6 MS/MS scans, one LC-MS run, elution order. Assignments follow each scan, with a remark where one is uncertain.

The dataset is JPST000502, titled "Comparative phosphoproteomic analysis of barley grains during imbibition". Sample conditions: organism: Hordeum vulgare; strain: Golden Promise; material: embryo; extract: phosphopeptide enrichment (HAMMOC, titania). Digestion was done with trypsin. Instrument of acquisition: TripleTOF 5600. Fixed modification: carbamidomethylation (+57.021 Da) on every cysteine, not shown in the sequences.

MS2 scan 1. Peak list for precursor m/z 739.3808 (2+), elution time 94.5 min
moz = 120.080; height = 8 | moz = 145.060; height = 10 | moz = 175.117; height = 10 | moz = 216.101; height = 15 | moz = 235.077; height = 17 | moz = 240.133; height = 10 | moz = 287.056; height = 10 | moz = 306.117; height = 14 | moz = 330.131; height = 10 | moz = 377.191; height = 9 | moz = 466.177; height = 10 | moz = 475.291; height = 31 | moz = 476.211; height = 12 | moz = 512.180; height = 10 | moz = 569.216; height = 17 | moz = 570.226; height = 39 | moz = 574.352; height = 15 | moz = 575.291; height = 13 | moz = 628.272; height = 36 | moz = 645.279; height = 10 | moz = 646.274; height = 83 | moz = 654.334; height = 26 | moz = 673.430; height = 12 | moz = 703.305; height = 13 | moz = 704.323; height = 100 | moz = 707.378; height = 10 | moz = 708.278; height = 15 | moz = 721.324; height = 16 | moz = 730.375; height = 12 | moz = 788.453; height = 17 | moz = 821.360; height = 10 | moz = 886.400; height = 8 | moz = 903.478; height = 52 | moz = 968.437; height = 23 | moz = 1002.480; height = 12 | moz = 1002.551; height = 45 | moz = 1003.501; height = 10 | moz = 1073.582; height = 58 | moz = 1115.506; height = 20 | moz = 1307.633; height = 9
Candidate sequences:
* GISM[+15.9949]AVDDVVTNLK, 99%
Modified residues: oxidation on M4
Mass error: -1.6 ppm
Explained intensity: 38%
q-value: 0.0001
Measured neutral mass: 1476.747 Da
Order taken from the database: G1-I2, S3-M4, T11-K14
Labelled peaks:
moz = 120.080; height = 8; id = ? | moz = 145.060; height = 10; id = ? | moz = 175.117; height = 10; id = ? | moz = 216.101; height = 15; id = ? | moz = 235.077; height = 17; id = ? | moz = 240.133; height = 10; id = b3-H2O | moz = 287.056; height = 10; id = ? | moz = 306.117; height = 14; id = ? | moz = 330.131; height = 10; id = int(VDD) | moz = 377.191; height = 9; id = ? | moz = 466.177; height = 10; id = ? | moz = 475.291; height = 31; id = y4 | moz = 476.211; height = 12; id = b5 | moz = 512.180; height = 10; id = ? | moz = 569.216; height = 17; id = ? | moz = 570.226; height = 39; id = ? | moz = 574.352; height = 15; id = y5 | moz = 575.291; height = 13; id = b6 | moz = 628.272; height = 36; id = ? | moz = 645.279; height = 10; id = ? | moz = 646.274; height = 83; id = ? | moz = 654.334; height = 26; id = y12(2+) | moz = 673.430; height = 12; id = y6 | moz = 703.305; height = 13; id = ? | moz = 704.323; height = 100; id = ? | moz = 707.378; height = 10; id = ? | moz = 708.278; height = 15; id = ? | moz = 721.324; height = 16; id = ? | moz = 730.375; height = 12; id = precursor-H2O(2+) | moz = 788.453; height = 17; id = y7 | moz = 821.360; height = 10; id = ? | moz = 886.400; height = 8; id = b9-H2O | moz = 903.478; height = 52; id = y8 | moz = 968.437; height = 23; id = ? | moz = 1002.480; height = 12; id = ? | moz = 1002.551; height = 45; id = y9 | moz = 1003.501; height = 10; id = ? | moz = 1073.582; height = 58; id = y10 | moz = 1115.506; height = 20; id = ? | moz = 1307.633; height = 9; id = y12

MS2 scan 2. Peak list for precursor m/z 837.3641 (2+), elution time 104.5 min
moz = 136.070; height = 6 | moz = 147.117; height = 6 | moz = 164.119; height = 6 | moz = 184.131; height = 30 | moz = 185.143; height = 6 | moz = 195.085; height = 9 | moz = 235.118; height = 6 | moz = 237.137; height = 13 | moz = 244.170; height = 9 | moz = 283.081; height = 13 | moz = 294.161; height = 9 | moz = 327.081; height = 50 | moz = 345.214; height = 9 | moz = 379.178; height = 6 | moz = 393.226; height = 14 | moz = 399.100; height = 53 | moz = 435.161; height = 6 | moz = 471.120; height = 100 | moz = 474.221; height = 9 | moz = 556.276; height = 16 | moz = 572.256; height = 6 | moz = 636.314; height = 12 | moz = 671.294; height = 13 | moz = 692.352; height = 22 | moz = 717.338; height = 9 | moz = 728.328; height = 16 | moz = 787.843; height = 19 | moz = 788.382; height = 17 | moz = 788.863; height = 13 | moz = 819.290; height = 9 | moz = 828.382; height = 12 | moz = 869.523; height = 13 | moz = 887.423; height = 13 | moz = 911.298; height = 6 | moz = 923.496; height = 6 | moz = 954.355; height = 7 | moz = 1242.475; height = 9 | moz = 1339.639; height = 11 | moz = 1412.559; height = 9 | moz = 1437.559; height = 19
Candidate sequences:
* VHGVYDGSS[+79.9663]PYSTPK, 65%
* VHGVYDGS[+79.9663]SPYSTPK, 25%
* VHGVY[+79.9663]DGSSPYSTPK, 5%
Measured neutral mass: 1672.714 Da
Labelled peaks, taking the likeliest candidate:
moz = 136.070; height = 6; id = ? | moz = 147.117; height = 6; id = ? | moz = 164.119; height = 6; id = ? | moz = 184.131; height = 30; id = ? | moz = 185.143; height = 6; id = ? | moz = 195.085; height = 9; id = ? | moz = 235.118; height = 6; id = ? | moz = 237.137; height = 13; id = b2 | moz = 244.170; height = 9; id = y2 | moz = 283.081; height = 13; id = ? | moz = 294.161; height = 9; id = b3 | moz = 327.081; height = 50; id = ? | moz = 345.214; height = 9; id = y3 | moz = 379.178; height = 6; id = ? | moz = 393.226; height = 14; id = b4 | moz = 399.100; height = 53; id = ? | moz = 435.161; height = 6; id = ? | moz = 471.120; height = 100; id = ? | moz = 474.221; height = 9; id = ? | moz = 556.276; height = 16; id = ? | moz = 572.256; height = 6; id = ? | moz = 636.314; height = 12; id = ? | moz = 671.294; height = 13; id = ? | moz = 692.352; height = 22; id = y6 | moz = 717.338; height = 9; id = ? | moz = 728.328; height = 16; id = b7 | moz = 787.843; height = 19; id = y14(2+) | moz = 788.382; height = 17; id = precursor-H3PO4(2+) | moz = 788.863; height = 13; id = ? | moz = 819.290; height = 9; id = ? | moz = 828.382; height = 12; id = ? | moz = 869.523; height = 13; id = ? | moz = 887.423; height = 13; id = ? | moz = 911.298; height = 6; id = ? | moz = 923.496; height = 6; id = ? | moz = 954.355; height = 7; id = ? | moz = 1242.475; height = 9; id = b11 | moz = 1339.639; height = 11; id = y13-H3PO4 | moz = 1412.559; height = 9; id = b13-H2O | moz = 1437.559; height = 19; id = ?

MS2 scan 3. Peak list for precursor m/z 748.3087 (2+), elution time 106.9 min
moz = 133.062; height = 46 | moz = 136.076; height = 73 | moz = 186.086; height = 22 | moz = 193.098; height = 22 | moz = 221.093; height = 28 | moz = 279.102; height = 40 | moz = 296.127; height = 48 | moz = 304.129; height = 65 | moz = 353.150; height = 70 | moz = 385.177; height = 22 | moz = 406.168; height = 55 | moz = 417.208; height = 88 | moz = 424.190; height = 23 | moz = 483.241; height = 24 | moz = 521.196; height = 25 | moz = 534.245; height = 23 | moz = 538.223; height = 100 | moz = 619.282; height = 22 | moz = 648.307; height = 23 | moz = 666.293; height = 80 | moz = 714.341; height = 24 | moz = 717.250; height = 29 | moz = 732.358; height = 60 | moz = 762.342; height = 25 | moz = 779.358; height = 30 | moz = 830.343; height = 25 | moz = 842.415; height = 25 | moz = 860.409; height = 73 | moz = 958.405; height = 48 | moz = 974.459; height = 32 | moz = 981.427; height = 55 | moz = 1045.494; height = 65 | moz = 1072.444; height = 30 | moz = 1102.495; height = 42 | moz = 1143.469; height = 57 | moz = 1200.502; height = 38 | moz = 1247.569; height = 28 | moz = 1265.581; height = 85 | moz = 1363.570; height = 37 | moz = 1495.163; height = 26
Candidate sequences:
* S[+79.9663]FSLSDLQNAGYN, 65%
* SFS[+79.9663]LSDLQNAGYN, 20%
* SFSLS[+79.9663]DLQNAGYN, 10%
Measured neutral mass: 1494.603 Da
Labelled peaks, taking the likeliest candidate:
moz = 133.062; height = 46; id = y1 | moz = 136.076; height = 73; id = Y immonium | moz = 186.086; height = 22; id = ? | moz = 193.098; height = 22; id = int(GY-CO) | moz = 221.093; height = 28; id = int(GY) | moz = 279.102; height = 40; id = y2-NH3 | moz = 296.127; height = 48; id = y2 | moz = 304.129; height = 65; id = b3-H3PO4 | moz = 353.150; height = 70; id = y3 | moz = 385.177; height = 22; id = ? | moz = 406.168; height = 55; id = ? | moz = 417.208; height = 88; id = b4-H3PO4 | moz = 424.190; height = 23; id = y4 | moz = 483.241; height = 24; id = ? | moz = 521.196; height = 25; id = y5-NH3 | moz = 534.245; height = 23; id = ? | moz = 538.223; height = 100; id = y5 | moz = 619.282; height = 22; id = b6-H3PO4 | moz = 648.307; height = 23; id = ? | moz = 666.293; height = 80; id = y6 | moz = 714.341; height = 24; id = ? | moz = 717.250; height = 29; id = b6 | moz = 732.358; height = 60; id = b7-H3PO4 | moz = 762.342; height = 25; id = y7-NH3 | moz = 779.358; height = 30; id = y7 | moz = 830.343; height = 25; id = b7 | moz = 842.415; height = 25; id = ? | moz = 860.409; height = 73; id = b8-H3PO4 | moz = 958.405; height = 48; id = b8 | moz = 974.459; height = 32; id = b9-H3PO4 | moz = 981.427; height = 55; id = y9 | moz = 1045.494; height = 65; id = b10-H3PO4 | moz = 1072.444; height = 30; id = b9 | moz = 1102.495; height = 42; id = ? | moz = 1143.469; height = 57; id = b10 | moz = 1200.502; height = 38; id = b11 | moz = 1247.569; height = 28; id = ? | moz = 1265.581; height = 85; id = b12-H3PO4 | moz = 1363.570; height = 37; id = b12 | moz = 1495.163; height = 26; id = ?

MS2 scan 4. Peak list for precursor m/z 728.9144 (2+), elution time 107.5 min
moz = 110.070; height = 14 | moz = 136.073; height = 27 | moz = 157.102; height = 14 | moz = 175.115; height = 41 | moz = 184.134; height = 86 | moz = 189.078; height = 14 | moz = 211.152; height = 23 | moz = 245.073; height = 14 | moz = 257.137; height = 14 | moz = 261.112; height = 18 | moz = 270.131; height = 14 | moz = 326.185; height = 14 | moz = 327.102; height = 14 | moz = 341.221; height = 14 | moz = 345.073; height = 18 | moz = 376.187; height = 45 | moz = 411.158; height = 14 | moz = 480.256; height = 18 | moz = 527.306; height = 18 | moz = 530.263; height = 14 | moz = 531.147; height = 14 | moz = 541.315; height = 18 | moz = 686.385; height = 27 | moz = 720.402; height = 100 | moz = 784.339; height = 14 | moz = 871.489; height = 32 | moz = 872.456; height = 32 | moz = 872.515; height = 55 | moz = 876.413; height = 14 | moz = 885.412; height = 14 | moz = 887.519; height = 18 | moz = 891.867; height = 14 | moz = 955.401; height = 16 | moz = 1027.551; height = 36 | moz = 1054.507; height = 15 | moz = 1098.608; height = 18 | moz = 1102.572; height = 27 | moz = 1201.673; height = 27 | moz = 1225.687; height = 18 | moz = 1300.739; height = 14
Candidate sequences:
* RVVTESVAGQVVGR, 90%
Modified residues: none
Mass error: -1.0 ppm
Explained intensity: 28%
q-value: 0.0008
Measured neutral mass: 1455.814 Da
Order taken from the database: T4-V7, A8-Q10, G13-R14
Labelled peaks:
moz = 110.070; height = 14; id = ? | moz = 136.073; height = 27; id = ? | moz = 157.102; height = 14; id = ? | moz = 175.115; height = 41; id = ? | moz = 184.134; height = 86; id = ? | moz = 189.078; height = 14; id = ? | moz = 211.152; height = 23; id = ? | moz = 245.073; height = 14; id = ? | moz = 257.137; height = 14; id = ? | moz = 261.112; height = 18; id = ? | moz = 270.131; height = 14; id = ? | moz = 326.185; height = 14; id = ? | moz = 327.102; height = 14; id = ? | moz = 341.221; height = 14; id = ? | moz = 345.073; height = 18; id = ? | moz = 376.187; height = 45; id = ? | moz = 411.158; height = 14; id = ? | moz = 480.256; height = 18; id = ? | moz = 527.306; height = 18; id = ? | moz = 530.263; height = 14; id = ? | moz = 531.147; height = 14; id = ? | moz = 541.315; height = 18; id = y5-NH3 | moz = 686.385; height = 27; id = y7 | moz = 720.402; height = 100; id = precursor-NH3(2+) | moz = 784.339; height = 14; id = ? | moz = 871.489; height = 32; id = ? | moz = 872.456; height = 32; id = ? | moz = 872.515; height = 55; id = ? | moz = 876.413; height = 14; id = ? | moz = 885.412; height = 14; id = ? | moz = 887.519; height = 18; id = ? | moz = 891.867; height = 14; id = ? | moz = 955.401; height = 16; id = ? | moz = 1027.551; height = 36; id = b10 | moz = 1054.507; height = 15; id = ? | moz = 1098.608; height = 18; id = ? | moz = 1102.572; height = 27; id = y11 | moz = 1201.673; height = 27; id = y12 | moz = 1225.687; height = 18; id = b12 | moz = 1300.739; height = 14; id = y13

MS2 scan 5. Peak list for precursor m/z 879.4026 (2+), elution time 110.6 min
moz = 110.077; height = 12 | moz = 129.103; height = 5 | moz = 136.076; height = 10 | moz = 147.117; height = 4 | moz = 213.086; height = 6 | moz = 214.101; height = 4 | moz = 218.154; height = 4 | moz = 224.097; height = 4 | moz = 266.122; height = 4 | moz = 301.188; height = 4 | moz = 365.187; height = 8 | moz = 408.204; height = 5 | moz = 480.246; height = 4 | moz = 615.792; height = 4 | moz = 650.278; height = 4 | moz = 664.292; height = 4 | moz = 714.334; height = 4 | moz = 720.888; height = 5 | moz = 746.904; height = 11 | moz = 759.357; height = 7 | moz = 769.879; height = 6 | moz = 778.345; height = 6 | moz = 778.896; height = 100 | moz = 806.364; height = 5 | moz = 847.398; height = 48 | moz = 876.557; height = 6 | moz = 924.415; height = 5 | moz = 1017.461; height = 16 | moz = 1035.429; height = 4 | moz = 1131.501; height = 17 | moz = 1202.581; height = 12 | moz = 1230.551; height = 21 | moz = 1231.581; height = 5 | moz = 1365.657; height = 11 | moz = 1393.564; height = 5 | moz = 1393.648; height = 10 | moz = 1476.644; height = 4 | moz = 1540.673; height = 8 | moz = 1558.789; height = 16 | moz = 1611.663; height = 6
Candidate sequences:
* [+42.0106]-STAEATREENVYM[+15.9949]AK, 99%
Modified residues: acetylation on the N-terminus and oxidation on M13
Mass error: -1.8 ppm
Explained intensity: 33%
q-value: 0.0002
Measured neutral mass: 1756.791 Da
Order taken from the database: S1-R7
Labelled peaks:
moz = 110.077; height = 12; id = ? | moz = 129.103; height = 5; id = y1-H2O | moz = 136.076; height = 10; id = Y immonium | moz = 147.117; height = 4; id = y1 | moz = 213.086; height = 6; id = b2-H2O | moz = 214.101; height = 4; id = ? | moz = 218.154; height = 4; id = y2 | moz = 224.097; height = 4; id = ? | moz = 266.122; height = 4; id = ? | moz = 301.188; height = 4; id = y3-CH4SO | moz = 365.187; height = 8; id = y3 | moz = 408.204; height = 5; id = ? | moz = 480.246; height = 4; id = ? | moz = 615.792; height = 4; id = b11(2+) | moz = 650.278; height = 4; id = ? | moz = 664.292; height = 4; id = ? | moz = 714.334; height = 4; id = ? | moz = 720.888; height = 5; id = ? | moz = 746.904; height = 11; id = ? | moz = 759.357; height = 7; id = b7 | moz = 769.879; height = 6; id = ? | moz = 778.345; height = 6; id = ? | moz = 778.896; height = 100; id = ? | moz = 806.364; height = 5; id = b14(2+) | moz = 847.398; height = 48; id = ? | moz = 876.557; height = 6; id = ? | moz = 924.415; height = 5; id = ? | moz = 1017.461; height = 16; id = b9 | moz = 1035.429; height = 4; id = ? | moz = 1131.501; height = 17; id = b10 | moz = 1202.581; height = 12; id = a11 | moz = 1230.551; height = 21; id = b11 | moz = 1231.581; height = 5; id = ? | moz = 1365.657; height = 11; id = ? | moz = 1393.564; height = 5; id = ? | moz = 1393.648; height = 10; id = b12 | moz = 1476.644; height = 4; id = ? | moz = 1540.673; height = 8; id = b13 | moz = 1558.789; height = 16; id = ? | moz = 1611.663; height = 6; id = ?

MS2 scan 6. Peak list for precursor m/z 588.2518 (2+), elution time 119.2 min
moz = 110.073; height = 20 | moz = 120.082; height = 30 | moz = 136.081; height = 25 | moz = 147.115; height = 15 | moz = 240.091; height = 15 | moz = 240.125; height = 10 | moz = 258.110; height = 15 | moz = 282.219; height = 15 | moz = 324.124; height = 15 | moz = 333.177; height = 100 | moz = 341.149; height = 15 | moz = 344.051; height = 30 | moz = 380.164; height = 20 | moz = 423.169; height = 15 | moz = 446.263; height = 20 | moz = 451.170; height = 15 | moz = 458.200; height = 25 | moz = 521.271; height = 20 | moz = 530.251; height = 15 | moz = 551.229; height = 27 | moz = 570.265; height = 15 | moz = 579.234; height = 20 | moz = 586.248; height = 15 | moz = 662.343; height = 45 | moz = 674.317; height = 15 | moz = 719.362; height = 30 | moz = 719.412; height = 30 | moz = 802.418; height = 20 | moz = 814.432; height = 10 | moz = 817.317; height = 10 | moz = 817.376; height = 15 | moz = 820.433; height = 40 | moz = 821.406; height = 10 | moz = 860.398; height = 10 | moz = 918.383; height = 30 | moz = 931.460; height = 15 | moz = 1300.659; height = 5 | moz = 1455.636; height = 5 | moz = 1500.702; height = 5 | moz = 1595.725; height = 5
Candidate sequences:
* EQTGS[+79.9663]FLGEK, 85%
* EQT[+79.9663]GSFLGEK, 15%
Modified residues: phosphorylation on S5
Mass error: -1.4 ppm
Explained intensity: 42%
Measured neutral mass: 1174.489 Da
Order taken from the database: E1-Q2, T3-F6, G8-E9
Labelled peaks, taking the likeliest candidate:
moz = 110.073; height = 20; id = ? | moz = 120.082; height = 30; id = F immonium | moz = 136.081; height = 25; id = ? | moz = 147.115; height = 15; id = y1 | moz = 240.091; height = 15; id = ? | moz = 240.125; height = 10; id = ? | moz = 258.110; height = 15; id = b2 | moz = 282.219; height = 15; id = ? | moz = 324.124; height = 15; id = ? | moz = 333.177; height = 100; id = y3 | moz = 341.149; height = 15; id = b3-H2O | moz = 344.051; height = 30; id = ? | moz = 380.164; height = 20; id = ? | moz = 423.169; height = 15; id = ? | moz = 446.263; height = 20; id = y4 | moz = 451.170; height = 15; id = ? | moz = 458.200; height = 25; id = ? | moz = 521.271; height = 20; id = ? | moz = 530.251; height = 15; id = ? | moz = 551.229; height = 27; id = ? | moz = 570.265; height = 15; id = ? | moz = 579.234; height = 20; id = ? | moz = 586.248; height = 15; id = ? | moz = 662.343; height = 45; id = y6-H3PO4 | moz = 674.317; height = 15; id = ? | moz = 719.362; height = 30; id = y7-H3PO4 | moz = 719.412; height = 30; id = ? | moz = 802.418; height = 20; id = ? | moz = 814.432; height = 10; id = ? | moz = 817.317; height = 10; id = ? | moz = 817.376; height = 15; id = ? | moz = 820.433; height = 40; id = y8-H3PO4 | moz = 821.406; height = 10; id = ? | moz = 860.398; height = 10; id = ? | moz = 918.383; height = 30; id = y8 | moz = 931.460; height = 15; id = ? | moz = 1300.659; height = 5; id = ? | moz = 1455.636; height = 5; id = ? | moz = 1500.702; height = 5; id = ? | moz = 1595.725; height = 5; id = ?